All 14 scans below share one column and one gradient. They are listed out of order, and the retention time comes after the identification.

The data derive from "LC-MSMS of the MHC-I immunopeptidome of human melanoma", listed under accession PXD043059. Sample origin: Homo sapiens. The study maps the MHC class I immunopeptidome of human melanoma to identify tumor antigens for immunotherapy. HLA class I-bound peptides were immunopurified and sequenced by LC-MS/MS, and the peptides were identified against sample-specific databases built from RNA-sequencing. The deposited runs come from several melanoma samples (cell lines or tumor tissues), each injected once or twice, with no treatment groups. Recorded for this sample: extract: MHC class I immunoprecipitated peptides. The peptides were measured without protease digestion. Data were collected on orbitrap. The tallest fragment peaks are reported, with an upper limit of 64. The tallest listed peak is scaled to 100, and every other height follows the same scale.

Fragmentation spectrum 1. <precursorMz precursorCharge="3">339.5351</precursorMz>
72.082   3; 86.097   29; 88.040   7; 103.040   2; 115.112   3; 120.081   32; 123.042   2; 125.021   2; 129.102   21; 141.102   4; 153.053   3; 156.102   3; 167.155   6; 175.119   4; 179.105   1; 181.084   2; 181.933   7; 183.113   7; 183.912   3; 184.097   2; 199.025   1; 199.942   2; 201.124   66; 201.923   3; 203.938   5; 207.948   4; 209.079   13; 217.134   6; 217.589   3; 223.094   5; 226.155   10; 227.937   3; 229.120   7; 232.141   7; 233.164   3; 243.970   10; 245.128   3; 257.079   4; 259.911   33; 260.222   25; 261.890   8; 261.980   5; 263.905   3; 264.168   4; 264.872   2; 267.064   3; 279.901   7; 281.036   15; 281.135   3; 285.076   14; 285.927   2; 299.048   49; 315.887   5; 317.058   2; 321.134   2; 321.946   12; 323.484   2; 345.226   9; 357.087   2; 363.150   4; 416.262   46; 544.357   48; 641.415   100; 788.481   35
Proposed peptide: DLFPKALGR (0.99)
Interpreted peaks: 641.42 (y6), 201.12 (a2), 544.36 (y5), 416.26 (y4), 788.48 (y7), 120.08 (imm(F)), 86.10 (imm(L/I)), 226.16 (internal PK), 345.23 (y3), 88.04 (a1), 232.14 (y2), 229.12 (b2), 217.13 (internal FP-CO), 264.17 (y5-NH3++), 175.12 (y1), 245.13 (internal FP)
Recorded at 62.6 min

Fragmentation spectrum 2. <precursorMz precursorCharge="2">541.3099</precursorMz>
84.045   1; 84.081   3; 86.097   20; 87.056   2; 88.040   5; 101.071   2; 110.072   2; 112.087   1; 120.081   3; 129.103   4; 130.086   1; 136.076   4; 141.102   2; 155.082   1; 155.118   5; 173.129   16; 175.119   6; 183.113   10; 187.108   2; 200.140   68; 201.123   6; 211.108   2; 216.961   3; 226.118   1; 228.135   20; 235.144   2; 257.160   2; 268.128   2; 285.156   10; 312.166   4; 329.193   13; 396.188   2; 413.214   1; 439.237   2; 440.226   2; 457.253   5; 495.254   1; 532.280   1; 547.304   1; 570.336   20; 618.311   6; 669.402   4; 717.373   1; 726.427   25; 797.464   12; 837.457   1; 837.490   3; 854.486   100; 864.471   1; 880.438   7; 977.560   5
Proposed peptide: NIGAGVIQPGR (0.99)
Interpreted peaks: 854.49 (y9), 200.14 (a2), 726.43 (y7), 86.10 (imm(L/I)), 570.34 (y5), 228.14 (b2), 329.19 (y3), 797.46 (y8), 285.16 (b3), 175.12 (y1), 457.25 (y4), 669.40 (y6), 312.17 (y3-NH3), 396.19 (b5-NH3), 101.07 (imm(Q)), 87.06 (a1), 257.16 (a3), 440.23 (y4-NH3), 268.13 (b3-NH3), 211.11 (b2-NH3), 226.12 (internal QP), 837.46 (y9-NH3), 495.25 (b6-NH3), 112.09 (imm(R-NH3)), 84.05 (imm(Q-NH3)), 155.08 (internal PG), 413.21 (b5)
Recorded at 48.9 min

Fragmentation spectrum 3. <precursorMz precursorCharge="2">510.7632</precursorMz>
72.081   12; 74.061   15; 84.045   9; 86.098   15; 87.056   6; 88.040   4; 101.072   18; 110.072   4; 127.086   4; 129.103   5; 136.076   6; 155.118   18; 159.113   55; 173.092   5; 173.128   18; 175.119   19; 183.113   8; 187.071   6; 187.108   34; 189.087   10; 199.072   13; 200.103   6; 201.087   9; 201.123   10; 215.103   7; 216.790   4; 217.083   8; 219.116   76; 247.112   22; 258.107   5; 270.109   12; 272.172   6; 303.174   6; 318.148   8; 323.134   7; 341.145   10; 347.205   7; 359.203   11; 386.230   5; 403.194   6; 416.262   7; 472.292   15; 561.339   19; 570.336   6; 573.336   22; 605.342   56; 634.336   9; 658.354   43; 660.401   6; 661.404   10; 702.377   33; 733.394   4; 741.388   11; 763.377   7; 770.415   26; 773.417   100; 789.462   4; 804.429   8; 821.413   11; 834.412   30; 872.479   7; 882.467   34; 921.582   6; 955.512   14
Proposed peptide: SVAEAM(ox)ALGR (0.99)
Interpreted peaks: 159.11 (a2), 187.11 (b2), 834.41 (y8), 770.42 (y8-CH4SO), 175.12 (y1), 86.10 (imm(L/I)), 72.08 (imm(V)), 634.34 (y6), 84.05 (imm(E-H2O)), 763.38 (y7), 416.26 (y4), 570.34 (y6-CH4SO)
Recorded at 37.2 min

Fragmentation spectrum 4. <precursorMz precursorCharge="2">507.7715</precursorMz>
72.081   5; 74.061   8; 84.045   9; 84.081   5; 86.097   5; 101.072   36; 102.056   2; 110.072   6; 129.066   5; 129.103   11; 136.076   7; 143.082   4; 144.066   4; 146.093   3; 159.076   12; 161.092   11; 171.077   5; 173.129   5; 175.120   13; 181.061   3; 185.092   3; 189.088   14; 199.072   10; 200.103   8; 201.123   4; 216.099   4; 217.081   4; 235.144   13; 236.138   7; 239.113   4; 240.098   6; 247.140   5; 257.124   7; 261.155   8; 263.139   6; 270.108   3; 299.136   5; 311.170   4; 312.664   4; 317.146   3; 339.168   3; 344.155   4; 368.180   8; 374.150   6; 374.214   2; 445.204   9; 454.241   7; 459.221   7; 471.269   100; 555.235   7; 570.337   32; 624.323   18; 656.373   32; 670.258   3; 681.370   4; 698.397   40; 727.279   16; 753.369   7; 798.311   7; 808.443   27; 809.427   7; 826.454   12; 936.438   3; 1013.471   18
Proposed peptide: TSQQVPAQR (0.99)
Interpreted peaks: 471.27 (y4), 698.40 (y6), 101.07 (imm(Q)), 570.34 (y5), 189.09 (b2), 175.12 (y1), 826.45 (y7), 161.09 (a2), 445.20 (b4), 84.05 (imm(Q-NH3)), 200.10 (internal AQ), 74.06 (a1), 454.24 (y4-NH3), 236.14 (y4++), 257.12 (internal QQ), 809.43 (y7-NH3), 299.14 (b3-H2O), 72.08 (imm(V)), 171.08 (b2-H2O), 681.37 (y6-NH3), 216.10 (internal SQ), 344.16 (internal SQQ), 317.15 (b3), 374.21 (y3)
Recorded at 19.8 min

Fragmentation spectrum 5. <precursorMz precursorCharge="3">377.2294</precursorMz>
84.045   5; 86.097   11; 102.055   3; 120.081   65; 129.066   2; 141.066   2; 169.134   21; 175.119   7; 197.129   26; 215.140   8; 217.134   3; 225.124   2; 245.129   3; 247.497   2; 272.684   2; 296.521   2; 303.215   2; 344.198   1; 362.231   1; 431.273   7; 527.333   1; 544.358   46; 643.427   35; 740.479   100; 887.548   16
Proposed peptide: ELFPVLQKR (0.99)
Interpreted peaks: 740.48 (y6), 120.08 (imm(F)), 544.36 (y4), 643.43 (y5), 197.13 (internal PV), 169.13 (internal PV-CO), 887.55 (y7), 86.10 (imm(L/I)), 215.14 (a2), 431.27 (y3), 175.12 (y1), 84.05 (imm(E-H2O)), 217.13 (internal FP-CO), 102.06 (a1), 245.13 (internal FP), 225.12 (b2-H2O), 303.22 (y2), 272.68 (y4++), 247.50 (y6+++), 296.52 (y7+++), 527.33 (y4-NH3), 362.23 (y6-NH3++), 344.20 (internal FPV)
Recorded at 63.3 min

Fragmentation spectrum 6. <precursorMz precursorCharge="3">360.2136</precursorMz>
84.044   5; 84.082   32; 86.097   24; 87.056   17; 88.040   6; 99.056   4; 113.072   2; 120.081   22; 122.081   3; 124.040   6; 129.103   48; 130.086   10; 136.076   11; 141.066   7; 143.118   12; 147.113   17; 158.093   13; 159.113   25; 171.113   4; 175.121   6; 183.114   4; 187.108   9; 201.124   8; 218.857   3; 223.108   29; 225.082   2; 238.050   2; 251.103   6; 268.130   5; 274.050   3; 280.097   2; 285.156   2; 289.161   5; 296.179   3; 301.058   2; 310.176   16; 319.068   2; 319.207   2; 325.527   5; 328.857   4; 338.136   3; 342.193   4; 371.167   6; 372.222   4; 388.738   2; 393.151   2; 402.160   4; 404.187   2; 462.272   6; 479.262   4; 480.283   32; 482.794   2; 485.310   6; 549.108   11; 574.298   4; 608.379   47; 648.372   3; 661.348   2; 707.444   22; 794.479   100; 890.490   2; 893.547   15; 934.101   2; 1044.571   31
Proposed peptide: NAVSVKGIYK (0.99)
Interpreted peaks: 794.48 (y7), 129.10 (y1-H2O), 608.38 (y5), 84.08 (imm(K-NH3)), 480.28 (y4), 159.11 (internal VS-CO), 86.10 (imm(L/I)), 707.44 (y6), 147.11 (y1), 87.06 (a1), 310.18 (y2), 893.55 (y8), 158.09 (a2), 143.12 (internal AV-CO), 136.08 (imm(Y)), 130.09 (y1-NH3), 187.11 (internal VS), 462.27 (y4-H2O), 268.13 (b3-NH3), 171.11 (internal AV), 372.22 (internal SVKG), 296.18 (y5-NH3++), 482.79 (y9++), 388.74 (y7-H2O++), 285.16 (b3)
Recorded at 39.2 min

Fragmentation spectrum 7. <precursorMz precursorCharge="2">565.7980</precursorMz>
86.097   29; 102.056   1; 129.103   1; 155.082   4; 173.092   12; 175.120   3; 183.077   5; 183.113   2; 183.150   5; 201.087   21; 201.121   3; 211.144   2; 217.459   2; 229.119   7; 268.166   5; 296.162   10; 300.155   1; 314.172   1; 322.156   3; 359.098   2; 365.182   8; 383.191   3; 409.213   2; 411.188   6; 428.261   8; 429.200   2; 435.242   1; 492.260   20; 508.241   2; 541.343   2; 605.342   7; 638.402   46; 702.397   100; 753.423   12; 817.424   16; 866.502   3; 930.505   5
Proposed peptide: EALDPLGIM(ox)R (0.99)
Interpreted peaks: 702.40 (y6), 638.40 (y6-CH4SO), 86.10 (imm(L/I)), 201.09 (b2), 492.26 (y4), 817.42 (y7), 173.09 (a2), 753.42 (y7-CH4SO), 296.16 (b3-H2O), 428.26 (y4-CH4SO), 229.12 (internal LD), 605.34 (y5), 411.19 (b4-H2O), 268.17 (internal PLG), 183.15 (internal PL-CO), 183.08 (b2-H2O), 930.51 (y8), 175.12 (y1), 322.16 (y2), 383.19 (internal DPLG), 409.21 (y7++), 429.20 (b4), 211.14 (internal PL), 541.34 (y5-CH4SO), 508.24 (b5-H2O), 314.17 (b3), 102.06 (a1), 300.16 (internal ALD), 435.24 (y3)
Recorded at 66.6 min

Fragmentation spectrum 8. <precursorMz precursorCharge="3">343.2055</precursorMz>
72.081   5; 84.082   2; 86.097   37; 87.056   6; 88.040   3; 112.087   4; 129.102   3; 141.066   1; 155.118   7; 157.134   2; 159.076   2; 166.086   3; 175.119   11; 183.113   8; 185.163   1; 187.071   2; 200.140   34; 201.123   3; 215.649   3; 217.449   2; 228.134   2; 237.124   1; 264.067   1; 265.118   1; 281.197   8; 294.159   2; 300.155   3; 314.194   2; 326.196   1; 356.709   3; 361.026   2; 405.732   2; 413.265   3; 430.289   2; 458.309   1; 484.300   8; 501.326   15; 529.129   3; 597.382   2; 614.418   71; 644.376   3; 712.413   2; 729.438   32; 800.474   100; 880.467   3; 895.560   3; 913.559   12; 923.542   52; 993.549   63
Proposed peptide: NIADLAVRR (0.99)
Interpreted peaks: 800.47 (y7), 86.10 (imm(L/I)), 200.14 (a2), 729.44 (y6), 501.33 (y4), 913.56 (y8), 175.12 (y1), 484.30 (y4-NH3), 87.06 (a1), 72.08 (imm(V)), 112.09 (imm(R-NH3)), 413.27 (y3-NH3), 88.04 (imm(D)), 215.65 (y3++), 300.16 (internal IAD), 356.71 (y6-NH3++), 712.41 (y6-NH3), 228.13 (b2), 597.38 (y5-NH3), 159.08 (internal AD-CO), 187.07 (internal AD), 314.19 (y2-NH3), 430.29 (y3)
Recorded at 46.4 min

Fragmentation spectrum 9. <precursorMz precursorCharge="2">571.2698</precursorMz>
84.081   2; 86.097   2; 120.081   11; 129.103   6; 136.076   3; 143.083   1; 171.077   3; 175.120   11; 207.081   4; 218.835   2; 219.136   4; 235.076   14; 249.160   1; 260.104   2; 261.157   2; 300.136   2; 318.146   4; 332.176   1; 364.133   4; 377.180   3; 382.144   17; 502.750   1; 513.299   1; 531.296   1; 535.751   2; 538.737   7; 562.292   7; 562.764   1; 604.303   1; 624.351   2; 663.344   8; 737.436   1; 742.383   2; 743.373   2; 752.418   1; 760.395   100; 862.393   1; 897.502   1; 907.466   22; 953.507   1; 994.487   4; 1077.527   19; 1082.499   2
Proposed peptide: M(ox)SFPTGKSDR (0.99)
Interpreted peaks: 760.40 (y7), 907.47 (y8), 382.14 (b3), 235.08 (b2), 175.12 (y1), 120.08 (imm(F)), 663.34 (y6), 562.29 (y5), 207.08 (a2), 318.15 (b3-CH4SO), 364.13 (b3-H2O), 377.18 (y3), 171.08 (b2-CH4SO), 742.38 (y7-H2O), 84.08 (imm(K-NH3)), 743.37 (y7-NH3), 332.18 (y6++)
Recorded at 24.8 min

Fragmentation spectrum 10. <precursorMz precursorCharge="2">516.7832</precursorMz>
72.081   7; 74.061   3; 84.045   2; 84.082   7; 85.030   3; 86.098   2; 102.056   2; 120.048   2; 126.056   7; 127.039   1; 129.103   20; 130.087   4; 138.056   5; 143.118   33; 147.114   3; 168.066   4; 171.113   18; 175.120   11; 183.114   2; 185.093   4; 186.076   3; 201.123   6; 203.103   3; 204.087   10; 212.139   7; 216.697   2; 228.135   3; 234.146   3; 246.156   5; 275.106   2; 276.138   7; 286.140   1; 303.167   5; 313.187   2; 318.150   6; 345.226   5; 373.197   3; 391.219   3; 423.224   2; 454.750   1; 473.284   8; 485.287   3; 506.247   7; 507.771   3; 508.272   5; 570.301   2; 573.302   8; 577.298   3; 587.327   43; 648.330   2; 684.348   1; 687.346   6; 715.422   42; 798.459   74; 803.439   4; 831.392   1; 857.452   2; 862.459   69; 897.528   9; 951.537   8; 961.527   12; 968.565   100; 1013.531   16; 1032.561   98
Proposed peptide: AVM(ox)KNQVAR (0.99)
Interpreted peaks: 1032.56 (precursor), 798.46 (y7-CH4SO), 862.46 (y7), 587.33 (y5), 715.42 (y6), 143.12 (a2), 171.11 (b2), 961.53 (y8), 175.12 (y1), 897.53 (y8-CH4SO), 473.28 (y4), 72.08 (imm(V)), 84.08 (imm(K-NH3)), 318.15 (b3), 508.27 (precursor-NH3++), 246.16 (y2), 345.23 (y3), 423.22 (y7-NH3++), 570.30 (y5-NH3), 84.05 (imm(Q-NH3))
Recorded at 13.8 min

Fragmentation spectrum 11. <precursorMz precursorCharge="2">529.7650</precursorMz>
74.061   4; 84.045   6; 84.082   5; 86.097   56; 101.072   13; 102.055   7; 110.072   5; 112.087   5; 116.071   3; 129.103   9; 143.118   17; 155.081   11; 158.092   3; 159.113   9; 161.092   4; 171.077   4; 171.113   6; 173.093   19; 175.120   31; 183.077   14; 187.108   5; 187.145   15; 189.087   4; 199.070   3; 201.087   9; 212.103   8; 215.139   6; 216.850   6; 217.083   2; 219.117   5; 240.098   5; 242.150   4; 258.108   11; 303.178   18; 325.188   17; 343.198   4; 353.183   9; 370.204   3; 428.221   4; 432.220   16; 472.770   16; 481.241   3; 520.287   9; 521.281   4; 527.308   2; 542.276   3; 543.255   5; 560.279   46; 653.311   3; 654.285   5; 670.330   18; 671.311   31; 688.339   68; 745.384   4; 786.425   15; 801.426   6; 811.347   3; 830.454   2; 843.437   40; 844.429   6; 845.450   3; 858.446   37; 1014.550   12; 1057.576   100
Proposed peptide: EAGLQQEQR (0.99)
Interpreted peaks: 688.34 (y5), 86.10 (imm(L/I)), 560.28 (y4), 858.45 (y7), 175.12 (y1), 671.31 (y5-NH3), 173.09 (a2), 670.33 (y5-H2O), 303.18 (y2), 143.12 (internal GL-CO), 432.22 (y3), 183.08 (b2-H2O), 101.07 (imm(Q)), 258.11 (b3), 353.18 (b4-H2O), 201.09 (b2), 102.06 (a1), 84.05 (imm(E-H2O)), 171.11 (internal GL), 801.43 (y6), 112.09 (imm(R-NH3)), 240.10 (b3-H2O), 543.26 (y4-NH3), 242.15 (internal LQ), 158.09 (y1-NH3), 542.28 (y4-H2O), 481.24 (b5-H2O)
Recorded at 21.9 min

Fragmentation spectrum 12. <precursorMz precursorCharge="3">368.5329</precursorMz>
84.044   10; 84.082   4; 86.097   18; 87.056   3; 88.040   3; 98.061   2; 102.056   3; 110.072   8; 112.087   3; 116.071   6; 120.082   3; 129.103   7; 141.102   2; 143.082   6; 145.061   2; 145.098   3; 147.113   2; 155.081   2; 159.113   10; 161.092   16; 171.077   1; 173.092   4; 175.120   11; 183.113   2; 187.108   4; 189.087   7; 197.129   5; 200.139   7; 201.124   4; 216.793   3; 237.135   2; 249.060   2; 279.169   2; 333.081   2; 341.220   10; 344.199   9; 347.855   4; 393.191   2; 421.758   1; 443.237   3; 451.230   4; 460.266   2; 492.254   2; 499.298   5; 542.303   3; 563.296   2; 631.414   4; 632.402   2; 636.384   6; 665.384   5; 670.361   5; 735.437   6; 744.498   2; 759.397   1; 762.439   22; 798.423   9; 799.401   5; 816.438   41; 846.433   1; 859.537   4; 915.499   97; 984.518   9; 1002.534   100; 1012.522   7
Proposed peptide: TSVEQVRER (0.99)
Interpreted peaks: 1002.53 (y8), 915.50 (y7), 816.44 (y6), 161.09 (a2), 175.12 (y1), 84.04 (imm(E-H2O)), 159.11 (internal SV-CO), 344.20 (y5++), 798.42 (y6-H2O), 984.52 (y8-H2O), 189.09 (b2), 799.40 (y6-NH3), 670.36 (y5-NH3), 187.11 (internal SV), 443.24 (y3-NH3), 112.09 (imm(R-NH3)), 542.30 (y4-NH3), 102.06 (imm(E)), 460.27 (y3), 171.08 (b2-H2O)
Recorded at 21.7 min

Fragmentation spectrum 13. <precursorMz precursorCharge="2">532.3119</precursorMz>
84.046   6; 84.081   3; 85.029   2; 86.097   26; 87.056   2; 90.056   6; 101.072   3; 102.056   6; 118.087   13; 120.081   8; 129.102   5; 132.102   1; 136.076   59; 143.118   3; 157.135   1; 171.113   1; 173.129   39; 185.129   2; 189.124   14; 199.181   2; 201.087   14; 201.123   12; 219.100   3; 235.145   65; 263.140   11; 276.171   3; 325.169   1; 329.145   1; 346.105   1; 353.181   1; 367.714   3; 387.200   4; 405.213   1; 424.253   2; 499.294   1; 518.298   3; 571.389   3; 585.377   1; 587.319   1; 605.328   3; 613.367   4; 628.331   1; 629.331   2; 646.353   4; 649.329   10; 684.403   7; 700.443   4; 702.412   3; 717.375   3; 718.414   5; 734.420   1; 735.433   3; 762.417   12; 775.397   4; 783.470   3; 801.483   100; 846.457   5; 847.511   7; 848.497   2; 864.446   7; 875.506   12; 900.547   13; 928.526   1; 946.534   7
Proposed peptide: YVTERIIAV (0.99)
Interpreted peaks: 801.48 (y7), 235.15 (a2), 136.08 (imm(Y)), 173.13 (internal VT-CO), 86.10 (imm(L/I)), 189.12 (y2), 900.55 (y8), 118.09 (y1), 201.12 (internal VT), 875.51 (b7), 762.42 (b6), 263.14 (b2), 649.33 (b5), 946.53 (b8), 847.51 (a7), 102.06 (imm(E)), 84.05 (imm(E-H2O)), 700.44 (y6), 387.20 (internal TER), 571.39 (y5), 783.47 (y7-H2O), 185.13 (internal IA), 734.42 (a6), 325.17 (b5++), 157.14 (internal IA-CO), 171.11 (y2-H2O), 928.53 (b8-H2O)
Recorded at 66.2 min

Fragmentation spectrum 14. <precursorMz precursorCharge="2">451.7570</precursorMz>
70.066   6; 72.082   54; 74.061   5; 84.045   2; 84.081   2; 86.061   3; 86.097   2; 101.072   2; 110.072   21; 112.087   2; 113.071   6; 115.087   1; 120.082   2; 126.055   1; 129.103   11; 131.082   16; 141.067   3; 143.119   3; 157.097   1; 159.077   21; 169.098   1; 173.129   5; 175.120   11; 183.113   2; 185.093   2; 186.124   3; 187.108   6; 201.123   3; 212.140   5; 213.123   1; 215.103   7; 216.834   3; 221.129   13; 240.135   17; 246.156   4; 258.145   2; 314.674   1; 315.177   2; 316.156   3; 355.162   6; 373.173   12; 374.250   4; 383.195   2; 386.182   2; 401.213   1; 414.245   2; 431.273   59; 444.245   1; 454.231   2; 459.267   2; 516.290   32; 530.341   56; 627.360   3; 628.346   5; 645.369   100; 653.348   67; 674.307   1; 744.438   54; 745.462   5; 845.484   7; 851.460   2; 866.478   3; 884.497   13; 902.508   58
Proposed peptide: GTVDVGKAR (0.99)
Interpreted peaks: 645.37 (y6), 431.27 (y4), 902.51 (precursor), 530.34 (y5), 72.08 (imm(V)), 744.44 (y7), 159.08 (b2), 240.14 (b3-H2O), 131.08 (a2), 373.17 (b4), 175.12 (y1), 129.10 (internal VG-CO), 215.10 (internal VD), 845.48 (y8), 355.16 (b4-H2O), 187.11 (internal VD-CO), 173.13 (internal TV-CO), 74.06 (imm(T)), 628.35 (y6-NH3), 246.16 (y2), 374.25 (y3), 201.12 (internal TV), 141.07 (b2-H2O), 627.36 (y6-H2O), 186.12 (internal GK), 84.08 (imm(K-NH3)), 414.25 (y4-NH3), 454.23 (b5-H2O), 112.09 (imm(R-NH3)), 258.15 (b3), 183.11 (internal TV-H2O), 157.10 (internal VG), 314.67 (y6-NH3++)
Recorded at 19.9 min